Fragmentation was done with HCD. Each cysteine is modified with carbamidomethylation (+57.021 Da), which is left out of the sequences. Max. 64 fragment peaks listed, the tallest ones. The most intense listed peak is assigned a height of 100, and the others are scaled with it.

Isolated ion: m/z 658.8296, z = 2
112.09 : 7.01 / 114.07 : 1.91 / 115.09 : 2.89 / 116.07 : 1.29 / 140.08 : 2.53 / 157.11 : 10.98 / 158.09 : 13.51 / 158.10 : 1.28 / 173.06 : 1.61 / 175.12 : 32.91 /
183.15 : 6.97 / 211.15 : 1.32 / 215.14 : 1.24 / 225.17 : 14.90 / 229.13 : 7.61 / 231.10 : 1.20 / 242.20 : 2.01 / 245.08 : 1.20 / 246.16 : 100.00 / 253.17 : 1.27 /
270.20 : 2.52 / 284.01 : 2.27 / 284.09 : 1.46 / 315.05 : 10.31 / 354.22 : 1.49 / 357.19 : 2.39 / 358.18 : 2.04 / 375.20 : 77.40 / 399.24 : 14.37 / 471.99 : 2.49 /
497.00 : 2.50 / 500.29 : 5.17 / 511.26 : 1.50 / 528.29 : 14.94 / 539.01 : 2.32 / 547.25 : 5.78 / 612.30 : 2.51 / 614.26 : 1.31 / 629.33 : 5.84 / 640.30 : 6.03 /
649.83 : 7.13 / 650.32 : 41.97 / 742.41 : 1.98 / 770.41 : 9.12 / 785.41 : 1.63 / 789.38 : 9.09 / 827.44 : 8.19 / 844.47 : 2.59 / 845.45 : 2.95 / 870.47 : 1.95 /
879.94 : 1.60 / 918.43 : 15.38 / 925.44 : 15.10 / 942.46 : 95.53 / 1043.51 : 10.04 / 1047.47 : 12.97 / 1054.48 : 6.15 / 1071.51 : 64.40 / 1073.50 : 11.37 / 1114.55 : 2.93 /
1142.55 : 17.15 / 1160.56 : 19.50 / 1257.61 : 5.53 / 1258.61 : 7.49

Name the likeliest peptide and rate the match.
* RIEEELGDEAR | 99%

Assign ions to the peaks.
112.09	imm R-NH3
157.11	y1-H2O
158.09	y1-NH3
173.06	internal GD
175.12	y1
229.13	y2-NH3
242.20	a2
245.08	internal DE
246.16	y2
253.17	b2-NH3
270.20	b2
357.19	y3-H2O
358.18	y3-NH3
375.20	y3
399.24	b3
500.29	a4
511.26	b4-NH3
528.29	b4
547.25	y5
640.30	b5-NH3
649.83	precursor-H2O++
650.32	precursor-NH3++
770.41	b6
789.38	y7
827.44	b7
918.43	y8
925.44	b8-NH3
942.46	b8
1043.51	a9
1047.47	y9
1054.48	b9-NH3
1071.51	b9
1114.55	a10
1142.55	b10
1160.56	y10

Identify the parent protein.
Gamma-enolase (ENO2, P09104), residues 412 to 422.

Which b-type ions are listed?
b2, b3, b4, b6, b7, b8, b9 and b10.

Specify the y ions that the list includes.
y1, y2, y3, y5, y7, y8, y9 and y10.

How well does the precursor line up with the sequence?
By calculation the m/z is 658.8257, which means an error of +5.9 ppm.